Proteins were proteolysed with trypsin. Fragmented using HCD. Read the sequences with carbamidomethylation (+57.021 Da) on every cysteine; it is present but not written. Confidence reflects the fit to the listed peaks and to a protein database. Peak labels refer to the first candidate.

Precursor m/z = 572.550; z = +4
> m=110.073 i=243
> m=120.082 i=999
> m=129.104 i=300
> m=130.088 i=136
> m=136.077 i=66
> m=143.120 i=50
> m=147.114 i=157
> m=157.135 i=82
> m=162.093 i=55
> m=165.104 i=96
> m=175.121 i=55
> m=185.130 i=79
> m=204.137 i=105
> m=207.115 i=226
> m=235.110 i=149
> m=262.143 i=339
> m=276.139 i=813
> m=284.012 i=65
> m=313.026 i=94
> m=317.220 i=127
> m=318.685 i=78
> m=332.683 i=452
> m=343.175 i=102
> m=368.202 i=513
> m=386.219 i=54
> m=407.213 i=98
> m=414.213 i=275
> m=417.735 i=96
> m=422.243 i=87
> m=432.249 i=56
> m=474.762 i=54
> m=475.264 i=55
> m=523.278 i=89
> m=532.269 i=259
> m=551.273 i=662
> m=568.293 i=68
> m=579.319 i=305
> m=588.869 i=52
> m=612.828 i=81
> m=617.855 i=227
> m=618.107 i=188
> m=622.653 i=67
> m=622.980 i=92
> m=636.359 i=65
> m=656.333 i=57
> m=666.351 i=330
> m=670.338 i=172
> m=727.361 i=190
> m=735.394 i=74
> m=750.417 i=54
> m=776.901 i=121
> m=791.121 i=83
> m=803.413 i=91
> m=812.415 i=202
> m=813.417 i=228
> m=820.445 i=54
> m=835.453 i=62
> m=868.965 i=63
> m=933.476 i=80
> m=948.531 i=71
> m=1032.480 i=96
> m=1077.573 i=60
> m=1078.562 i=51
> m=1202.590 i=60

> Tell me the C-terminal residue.
K, lysine.

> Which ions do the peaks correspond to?
147.114,y1
422.243,y3
835.453,y7
948.531,y8
1077.573,y9
612.828,y10++
670.338,y11++
727.361,y12++
776.901,y13++
812.415,y14++
868.965,y15++
343.175,b3
414.213,b4
551.273,b5
276.139,b5++
332.683,b6++
735.394,b7
368.202,b7++
417.735,b8++
474.762,b9++
532.269,b10++
933.476,b17++
622.653,b17+++
129.104,y1-H2O
130.088,y1-NH3
803.413,y14-H2O++
386.219,a4
523.278,a5
568.293,precursor-NH3++++
157.135,int LA-CO
185.130,int LA
110.073,imm H
120.082,imm F
475.264,b9++ 13C

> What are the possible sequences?
RGEAHLAVNDFELARADFQK
Posterior probability: 99%